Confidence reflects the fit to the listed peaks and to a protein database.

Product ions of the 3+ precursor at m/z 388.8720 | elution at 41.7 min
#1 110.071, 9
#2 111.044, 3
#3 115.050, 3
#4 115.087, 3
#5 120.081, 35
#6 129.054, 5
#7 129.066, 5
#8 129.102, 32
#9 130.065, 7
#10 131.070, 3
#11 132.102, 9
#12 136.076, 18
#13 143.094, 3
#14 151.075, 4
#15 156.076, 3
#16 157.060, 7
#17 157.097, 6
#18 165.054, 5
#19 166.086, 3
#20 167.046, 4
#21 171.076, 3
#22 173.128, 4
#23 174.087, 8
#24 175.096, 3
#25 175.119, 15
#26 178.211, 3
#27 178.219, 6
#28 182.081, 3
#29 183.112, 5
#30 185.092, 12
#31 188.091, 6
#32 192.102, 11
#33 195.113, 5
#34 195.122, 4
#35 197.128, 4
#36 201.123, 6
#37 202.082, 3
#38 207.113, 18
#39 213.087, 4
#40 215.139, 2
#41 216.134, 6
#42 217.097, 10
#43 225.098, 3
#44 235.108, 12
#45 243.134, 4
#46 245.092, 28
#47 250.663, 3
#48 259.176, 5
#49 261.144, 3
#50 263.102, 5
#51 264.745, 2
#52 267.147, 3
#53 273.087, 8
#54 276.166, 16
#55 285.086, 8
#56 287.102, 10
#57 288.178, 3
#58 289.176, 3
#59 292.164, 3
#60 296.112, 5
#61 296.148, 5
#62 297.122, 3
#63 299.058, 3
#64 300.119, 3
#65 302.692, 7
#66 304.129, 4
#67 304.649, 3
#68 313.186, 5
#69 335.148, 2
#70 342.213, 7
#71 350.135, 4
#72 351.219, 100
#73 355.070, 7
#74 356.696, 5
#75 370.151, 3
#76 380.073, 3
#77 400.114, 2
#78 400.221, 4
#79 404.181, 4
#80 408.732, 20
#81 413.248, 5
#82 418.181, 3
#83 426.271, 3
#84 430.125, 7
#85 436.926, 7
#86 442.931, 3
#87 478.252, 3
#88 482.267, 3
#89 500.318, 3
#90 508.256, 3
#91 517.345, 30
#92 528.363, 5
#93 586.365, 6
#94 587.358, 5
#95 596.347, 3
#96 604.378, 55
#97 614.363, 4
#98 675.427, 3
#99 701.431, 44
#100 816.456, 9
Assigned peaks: 175.119 (y1) | 276.166 (y2) | 517.345 (y4) | 259.176 (y4 2+) | 604.378 (y5) | 302.692 (y5 2+) | 701.431 (y6) | 351.219 (y6 2+) | 816.456 (y7) | 408.732 (y7 2+) | 482.267 (y8 2+) | 202.082 (b2) | 500.318 (y4-NH3) | 250.663 (y4-NH3 2+) | 586.365 (y5-H2O) | 342.213 (y6-H2O 2+) | 400.221 (y7-NH3 2+) | 174.087 (a2) | 157.097 (int(PS-CO)) | 185.092 (int(PS)) | 197.128 (int(IT-H2O)) | 207.113 (int(SF-CO)) | 213.087 (int(DP)) | 215.139 (int(IT)) | 216.134 (int(SK)) | 217.097 (int(SF-H2O)) | 235.108 (int(SF)) | 263.102 (int(FD)) | 300.119 (int(DPS)) | 313.186 (int(PSK)) | 350.135 (int(SFD)) | 426.271 (int(PSKI)) | 120.081 (immonium F)
Proposed peptide: NSFDPSKITR
Estimated confidence: 99%
Could also be: none in contention
Elemental formula: C50H81N15O17; Theoretical neutral mass: 1163.5935 Da; Intensity explained: 56%; Protein: Centromere protein R (ITGB3BP, Q13352); Residues: 16-25; Protein's organism: Homo sapiens; Residues the ladder does not order: N1-S2, K7-I8

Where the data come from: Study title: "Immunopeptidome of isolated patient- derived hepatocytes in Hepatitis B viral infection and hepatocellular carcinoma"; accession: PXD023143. Species of origin: Homo sapiens. Sample conditions: extract: HLA-I bound peptides (immunoprecipitation). No protease was used to prepare these peptides. Spectra were recorded on Orbitrap Fusion Lumos using HCD fragmentation.